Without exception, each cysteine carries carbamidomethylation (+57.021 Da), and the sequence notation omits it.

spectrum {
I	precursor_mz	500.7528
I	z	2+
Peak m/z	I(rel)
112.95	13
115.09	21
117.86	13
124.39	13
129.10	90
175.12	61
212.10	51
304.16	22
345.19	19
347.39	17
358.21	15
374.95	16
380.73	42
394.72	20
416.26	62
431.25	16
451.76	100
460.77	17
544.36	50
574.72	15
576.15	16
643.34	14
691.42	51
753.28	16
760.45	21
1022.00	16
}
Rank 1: AAS(+79.97)FKLQR [0.99]
Formula: C41H70N13O14P
Calculated mass: 999.4903 Da
Mass error: +0.8 ppm
Source protein: Disintegrin and metalloproteinase domain-containing protein 17 (ADAM17, P78536)
Position in protein: 806-813
Taxon: Homo sapiens
Precursor neutral mass: 999.491 Da
Order not fixed by the main ion series: A1-S3, L6-Q7
Assignments:
precursor-H3PO4^2+: 451.76
y3: 416.26
y1: 175.12
y5: 691.42
b3-H3PO4: 212.10
y4: 544.36
y6-H3PO4^2+: 380.73
a2: 115.09
y6-H3PO4: 760.45

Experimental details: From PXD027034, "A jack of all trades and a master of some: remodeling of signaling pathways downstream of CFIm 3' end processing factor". Sample source (organism): Homo sapiens. Instrument for these spectra: Q Exactive HF.